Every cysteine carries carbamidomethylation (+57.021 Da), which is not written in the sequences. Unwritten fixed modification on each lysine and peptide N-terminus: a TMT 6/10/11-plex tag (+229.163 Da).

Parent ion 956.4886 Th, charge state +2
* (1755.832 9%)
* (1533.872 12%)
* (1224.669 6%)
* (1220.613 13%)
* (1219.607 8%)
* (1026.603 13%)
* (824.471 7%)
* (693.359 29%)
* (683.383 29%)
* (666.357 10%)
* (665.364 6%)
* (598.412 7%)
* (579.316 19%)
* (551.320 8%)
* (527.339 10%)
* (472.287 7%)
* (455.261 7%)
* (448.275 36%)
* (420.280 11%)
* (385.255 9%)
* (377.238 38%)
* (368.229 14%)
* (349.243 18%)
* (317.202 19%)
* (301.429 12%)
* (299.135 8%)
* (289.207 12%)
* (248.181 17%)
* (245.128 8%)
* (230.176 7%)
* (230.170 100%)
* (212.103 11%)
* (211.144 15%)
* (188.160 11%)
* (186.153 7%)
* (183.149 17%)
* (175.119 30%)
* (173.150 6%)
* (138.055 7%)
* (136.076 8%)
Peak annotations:
ion	m/z
immonium Y	136.076
y1	175.119
int(PI-CO)	183.149
int(PI)	211.144
int(NP)	212.103
cleaved tag	230.170
int(PF)	245.128
int(PNS)	299.135
a1	349.243
y3-NH3	368.229
b1	377.238
y3	385.255
a2	420.280
b2	448.275
y4-NH3	455.261
y4	472.287
a3	551.320
b3	579.316
a4	665.364
y6-NH3	666.357
y6	683.383
b4	693.359
y10	1219.607
Matches:
  FAMNPFYEPNSPIR (confidence 99%)
Modified residues: only the fixed ones | Chemical formula: C86[13C]4H131N20[15N]O23S | Intensity explained: 72% | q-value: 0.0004 | Order taken from the database: P5-E8, P9-N10, P12-I13

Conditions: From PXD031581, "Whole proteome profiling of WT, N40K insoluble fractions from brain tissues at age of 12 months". Derived from Mus musculus. Hippocampus extracted with RIPA; insoluble pellet in 8 M urea/2% SDS, in-gel digestion, TMT labeling, basic pH RP-HPLC into 80 fractions, 2.5 h C18 nanoLC gradient, Q Exactive HF data-dependent MS/MS. Sample details: run type: fraction series; material: hippocampus; time: 12 months of age; extract: RIPA-insoluble fraction (8 M urea, 2% SDS); tmt mix: wild type and N40K transgenic; fraction: 29. Protein cleavage by trypsin. Note that the data were acquired on Q Exactive HF with HCD fragmentation.